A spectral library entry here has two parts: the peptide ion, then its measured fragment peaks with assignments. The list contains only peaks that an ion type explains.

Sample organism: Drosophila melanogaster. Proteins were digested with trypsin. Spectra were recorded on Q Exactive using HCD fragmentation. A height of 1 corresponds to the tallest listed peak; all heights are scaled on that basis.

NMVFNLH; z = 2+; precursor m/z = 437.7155
104.0531 0.15 <immonium M>
110.0715 0.43 <immonium H>
120.0809 0.17 <immonium F>
156.0767 1.00 <y1>
218.0956 0.41 <a2>
219.1481 0.06 <internal-VF-CO>
229.0638 0.11 <b2-NH3>
246.0904 0.15 <b2>
247.1434 0.11 <internal-VF>
262.1181 0.19 <internal-FN>
269.1606 0.27 <y2>
345.1591 0.06 <b3>
361.1867 0.23 <internal-VFN>
383.2037 0.11 <y3>
530.2712 0.28 <y4>
629.3394 0.13 <y5>
Confidence in the match: 98%